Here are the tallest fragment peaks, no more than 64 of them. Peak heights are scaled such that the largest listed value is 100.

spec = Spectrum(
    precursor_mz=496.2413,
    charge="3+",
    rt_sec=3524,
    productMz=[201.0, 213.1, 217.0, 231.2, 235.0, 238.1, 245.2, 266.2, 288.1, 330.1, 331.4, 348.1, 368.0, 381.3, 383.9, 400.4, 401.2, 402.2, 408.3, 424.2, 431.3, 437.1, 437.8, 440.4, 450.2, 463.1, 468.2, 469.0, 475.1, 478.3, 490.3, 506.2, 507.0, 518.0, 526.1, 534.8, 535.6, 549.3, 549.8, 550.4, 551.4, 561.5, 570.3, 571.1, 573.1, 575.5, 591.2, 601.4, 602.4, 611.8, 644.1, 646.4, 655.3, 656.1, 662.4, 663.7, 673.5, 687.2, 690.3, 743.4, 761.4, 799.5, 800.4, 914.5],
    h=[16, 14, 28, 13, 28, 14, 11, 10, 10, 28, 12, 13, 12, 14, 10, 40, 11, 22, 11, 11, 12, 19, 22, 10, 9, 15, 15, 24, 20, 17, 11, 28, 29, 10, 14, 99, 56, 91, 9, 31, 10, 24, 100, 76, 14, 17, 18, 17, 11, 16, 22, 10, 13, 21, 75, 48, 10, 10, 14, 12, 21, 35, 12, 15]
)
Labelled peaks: 288.1 -> y2+; 402.2 -> y3+; 549.3 -> y4+; 662.4 -> y5+; 799.5 -> y6+; 400.4 -> y6++; 914.5 -> y7+; 506.2 -> y8++; 534.8 -> y9++; 570.3 -> y10++; 644.1 -> y11++; 687.2 -> y12++; 201.0 -> b2+; 348.1 -> b3+; 573.1 -> b6+; 800.4 -> y6+ M+1
Sequence: (ac)-ASM(ox)AGPDHLFNLR
ID confidence: high, 99%
Chemical formula: C64H99N19O20S | Theoretical neutral mass: 1485.7034 Da | Mass error: -0.9 ppm | Share of listed intensity explained: 40% | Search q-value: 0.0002 | Protein: Coatomer subunit epsilon-1 (At1g30630, Q9SA78) | Protein positions: 2-14 | Organism: Arabidopsis thaliana

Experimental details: Sample organism: Arabidopsis thaliana. Sample details: genotype: DCS6 overexpression (YFP tag); treatment: immunoprecipitation bait DCS6 (YFP tag). Digestion: trypsin. For these measurements the instrument was Orbitrap Fusion and fragmentation was done by HCD. Low-resolution MS/MS; allow 0.5 m/z on fragment masses.